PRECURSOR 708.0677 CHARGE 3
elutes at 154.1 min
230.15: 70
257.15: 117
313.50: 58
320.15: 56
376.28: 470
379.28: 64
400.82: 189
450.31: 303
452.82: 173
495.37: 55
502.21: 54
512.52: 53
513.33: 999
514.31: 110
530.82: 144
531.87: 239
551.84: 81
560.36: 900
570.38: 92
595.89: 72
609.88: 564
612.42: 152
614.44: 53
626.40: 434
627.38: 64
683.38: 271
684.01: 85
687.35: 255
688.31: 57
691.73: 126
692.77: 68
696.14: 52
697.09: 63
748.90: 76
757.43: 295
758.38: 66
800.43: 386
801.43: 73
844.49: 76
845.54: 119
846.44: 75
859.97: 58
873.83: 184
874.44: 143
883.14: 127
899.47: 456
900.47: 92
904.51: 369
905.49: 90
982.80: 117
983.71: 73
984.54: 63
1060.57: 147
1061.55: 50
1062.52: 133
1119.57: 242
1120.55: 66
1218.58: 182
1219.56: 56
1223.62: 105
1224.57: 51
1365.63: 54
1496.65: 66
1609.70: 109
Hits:
1. [TMT6plex]-QASGNIVYGVFMLHK[TMT6plex] | 99%
Modifications: a TMT 6/10/11-plex tag on the N-terminus and a TMT 6/10/11-plex tag on K15
Theoretical neutral mass: 2121.1811 Da
Error: +0.1 ppm
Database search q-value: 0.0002
From protein: Gamma-interferon-inducible protein 16 (IFI16, Q16666)
Protein positions: 310-324
Protein's organism: Homo sapiens
Precursor neutral mass: 2121.181 Da
Order taken from the database: A2-N5
Peak labels:
230.15: 70 ?
257.15: 117 y2 2+
313.50: 58 ?
320.15: 56 ?
376.28: 470 y1
379.28: 64 y4 2+
400.82: 189 b6 2+
450.31: 303 b7 2+
452.82: 173 y5 2+
495.37: 55 y2-H2O
502.21: 54 y6 2+
512.52: 53 ?
513.33: 999 y2
514.31: 110 y2 isotope
530.82: 144 y7 2+
531.87: 239 b8 2+
551.84: 81 ?
560.36: 900 b9 2+
570.38: 92 ?
595.89: 72 ?
609.88: 564 b10 2+
612.42: 152 y8 2+
614.44: 53 ?
626.40: 434 y3
627.38: 64 y3 isotope
683.38: 271 b11 2+
684.01: 85 ?
687.35: 255 b5
688.31: 57 b5 isotope
691.73: 126 ?
692.77: 68 ?
696.14: 52 ?
697.09: 63 ?
748.90: 76 b12 2+
757.43: 295 y4
758.38: 66 y4 isotope
800.43: 386 b6
801.43: 73 b6 isotope
844.49: 76 ?
845.54: 119 ?
846.44: 75 ?
859.97: 58 ?
873.83: 184 b14 2+ or y14-H2O 2+
874.44: 143 ?
883.14: 127 y14 2+
899.47: 456 b7
900.47: 92 b7 isotope
904.51: 369 y5
905.49: 90 y5 isotope
982.80: 117 ?
983.71: 73 ?
984.54: 63 ?
1060.57: 147 y7
1061.55: 50 y7 isotope
1062.52: 133 b8
1119.57: 242 b9
1120.55: 66 b9 isotope
1218.58: 182 b10
1219.56: 56 b10 isotope
1223.62: 105 y8
1224.57: 51 y8 isotope
1365.63: 54 b11
1496.65: 66 b12
1609.70: 109 b13

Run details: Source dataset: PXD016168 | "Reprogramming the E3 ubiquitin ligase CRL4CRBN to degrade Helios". The sample under study is from Homo sapiens. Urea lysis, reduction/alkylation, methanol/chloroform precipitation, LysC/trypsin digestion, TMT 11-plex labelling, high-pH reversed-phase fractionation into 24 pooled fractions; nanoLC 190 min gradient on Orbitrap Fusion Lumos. Conditions of this sample: run type: fraction series; strain: Jurkat; material: cells; health: T-cell acute lymphoblastic leukemia cell line; time: 4 hours; tmt channels: vehicle (DMSO) x3, ALV1 1 µM, ALV2 1 µM; fraction: 4. The digest was prepared with trypsin. Acquisition: CID on Orbitrap Fusion Lumos. Expect fragment mass errors of up to 0.5 m/z.